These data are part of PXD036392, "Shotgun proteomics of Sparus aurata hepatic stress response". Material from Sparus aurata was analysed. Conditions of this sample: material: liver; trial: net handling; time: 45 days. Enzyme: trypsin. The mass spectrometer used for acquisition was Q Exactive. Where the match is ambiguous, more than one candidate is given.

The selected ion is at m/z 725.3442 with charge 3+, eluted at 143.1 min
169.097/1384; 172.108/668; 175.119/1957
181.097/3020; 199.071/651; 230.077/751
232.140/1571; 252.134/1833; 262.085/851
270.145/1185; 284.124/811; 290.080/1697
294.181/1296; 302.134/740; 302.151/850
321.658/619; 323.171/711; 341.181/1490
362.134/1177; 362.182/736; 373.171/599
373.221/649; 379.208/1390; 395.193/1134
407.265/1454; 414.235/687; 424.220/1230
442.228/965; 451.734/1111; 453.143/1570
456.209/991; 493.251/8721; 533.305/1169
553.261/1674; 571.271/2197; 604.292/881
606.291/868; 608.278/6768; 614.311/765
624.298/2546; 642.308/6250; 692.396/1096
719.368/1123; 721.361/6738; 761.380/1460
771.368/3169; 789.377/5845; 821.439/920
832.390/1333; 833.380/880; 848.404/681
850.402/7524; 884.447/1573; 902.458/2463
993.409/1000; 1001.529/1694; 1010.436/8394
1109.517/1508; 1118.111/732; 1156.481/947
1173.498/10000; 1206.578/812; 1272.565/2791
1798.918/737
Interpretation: PATATEAFLVYC(+57.02)EIDNFGR (confidence 99%)
Molecular formula: C97H144N24O31S; Mass error: -1.9 ppm; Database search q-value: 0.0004; From protein: Fibrinogen gamma chain (FGG, A0A671YIN0); Neutral mass: 2173.011 Da; Order taken from the database: P1-A2
Fragment annotation:
169.097,b2
175.119,y1
230.077,int. DN
232.140,y2
252.134,b3-H2O
262.085,int. C(+57.02)E-CO
270.145,b3
284.124,int. ATE-H2O
290.080,int. C(+57.02)E
302.134,int. ATE
323.171,b4-H2O
341.181,b4
362.182,y3-NH3
373.171,int. ATEA
379.208,y3
414.235,a5
424.220,b5-H2O
442.228,b5
453.143,int. YC(+57.02)E
493.251,y4
553.261,b6-H2O
571.271,b6
608.278,y5
614.311,a7
624.298,b7-H2O
642.308,b7
721.361,y6
761.380,a8
771.368,b8-H2O
789.377,b8
832.390,y7-H2O
833.380,y7-NH3
850.402,y7
884.447,b9-H2O
902.458,b9
993.409,y8-NH3
1001.529,b10
1010.436,y8
1156.481,y9-NH3
1173.498,y9
1272.565,y10